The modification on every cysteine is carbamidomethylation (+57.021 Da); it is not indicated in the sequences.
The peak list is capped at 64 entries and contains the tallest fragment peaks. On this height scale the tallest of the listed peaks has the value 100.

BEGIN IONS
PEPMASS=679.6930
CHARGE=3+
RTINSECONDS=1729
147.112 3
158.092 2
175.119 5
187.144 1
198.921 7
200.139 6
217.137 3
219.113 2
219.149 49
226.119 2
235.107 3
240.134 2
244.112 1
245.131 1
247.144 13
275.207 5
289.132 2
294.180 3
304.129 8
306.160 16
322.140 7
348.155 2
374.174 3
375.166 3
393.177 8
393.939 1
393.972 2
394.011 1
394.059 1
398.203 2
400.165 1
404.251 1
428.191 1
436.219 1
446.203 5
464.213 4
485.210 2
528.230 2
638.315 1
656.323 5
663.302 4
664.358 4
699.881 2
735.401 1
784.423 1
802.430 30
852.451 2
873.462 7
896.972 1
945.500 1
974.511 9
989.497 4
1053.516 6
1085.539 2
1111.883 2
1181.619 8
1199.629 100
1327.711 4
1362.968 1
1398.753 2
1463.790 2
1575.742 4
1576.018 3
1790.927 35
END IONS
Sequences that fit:
  FVSSFAAKPQTAPATEEKK (prob. 0.99)
Modified residues: none
Intensity explained: 76%
Backbone bonds with an ion: 13 of 18
Neutral mass: 2036.057 Da
Identified fragments:
- 147.112: y1
- 200.139: int(AK)
- 219.113: int(FA)
- 219.149: a2
- 226.119: int(PQ)
- 235.107: int(SF)
- 240.134: int(APA)
- 247.144: b2
- 275.207: y2
- 304.129: int(SSF-H2O)
- 322.140: int(SSF)
- 393.177: int(SSFA)
- 398.203: int(PQTA)
- 404.251: y3
- 528.230: int(PATEE)
- 656.323: int(PATEEK)
- 664.358: y12^2
- 699.881: y13^2
- 735.401: y14^2
- 784.423: y7-H2O
- 802.430: y7
- 852.451: y16^2
- 873.462: y8
- 945.500: y18^2
- 974.511: y9
- 1085.539: y10-NH3
- 1181.619: y11-H2O
- 1199.629: y11
- 1327.711: y12
- 1398.753: y13
- 1790.927: y17

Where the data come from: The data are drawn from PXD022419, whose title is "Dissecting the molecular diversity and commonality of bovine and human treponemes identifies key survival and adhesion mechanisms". Recorded for this sample: organism: Treponema phagedenis; material: cell pellet. The peptides result from digestion with trypsin. Spectra from Q Exactive.